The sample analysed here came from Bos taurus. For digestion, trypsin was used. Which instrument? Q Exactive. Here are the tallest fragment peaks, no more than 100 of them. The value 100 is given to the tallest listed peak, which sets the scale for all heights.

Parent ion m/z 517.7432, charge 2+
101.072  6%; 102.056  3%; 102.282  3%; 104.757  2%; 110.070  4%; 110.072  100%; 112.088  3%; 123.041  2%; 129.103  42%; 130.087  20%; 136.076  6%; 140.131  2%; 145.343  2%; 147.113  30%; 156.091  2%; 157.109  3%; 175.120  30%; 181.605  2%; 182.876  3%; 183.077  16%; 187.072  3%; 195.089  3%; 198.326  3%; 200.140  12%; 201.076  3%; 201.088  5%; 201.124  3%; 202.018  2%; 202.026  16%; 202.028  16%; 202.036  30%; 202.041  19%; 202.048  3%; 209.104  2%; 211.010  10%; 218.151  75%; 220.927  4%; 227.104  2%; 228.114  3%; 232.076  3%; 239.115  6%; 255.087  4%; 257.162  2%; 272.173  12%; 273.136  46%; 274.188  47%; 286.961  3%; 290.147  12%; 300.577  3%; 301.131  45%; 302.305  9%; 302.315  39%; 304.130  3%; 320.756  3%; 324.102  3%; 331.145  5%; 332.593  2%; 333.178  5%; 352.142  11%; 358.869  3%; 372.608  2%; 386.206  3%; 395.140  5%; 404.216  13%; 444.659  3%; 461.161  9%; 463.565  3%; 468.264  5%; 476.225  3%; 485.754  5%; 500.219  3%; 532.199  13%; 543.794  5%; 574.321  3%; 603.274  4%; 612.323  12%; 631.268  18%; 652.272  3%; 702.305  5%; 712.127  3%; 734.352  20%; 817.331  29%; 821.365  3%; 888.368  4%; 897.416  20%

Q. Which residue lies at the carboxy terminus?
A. Lysine, symbol K.

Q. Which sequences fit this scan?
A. HYC(+57.02)AVADAK (near certain, 99%)

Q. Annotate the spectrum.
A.
110.072: immonium H
129.103: y1-18
130.087: y1-17
136.076: immonium Y
147.113: y1
187.072: internal AD
200.140: y2-18
201.124: y2-17
218.151: y2
232.076: internal C(+57.02)A
273.136: a2
301.131: b2
324.102: internal YC(+57.02)
331.145: internal C(+57.02)AV
333.178: y3
386.206: y4-18
395.140: internal YC(+57.02)A
404.216: y4
461.161: b3
532.199: b4
574.321: y6
603.274: a5
631.268: b5
702.305: b6
734.352: y7
817.331: b7
888.368: b8
897.416: y8

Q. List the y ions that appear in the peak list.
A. y1, y2, y3, y4, y6, y7 and y8.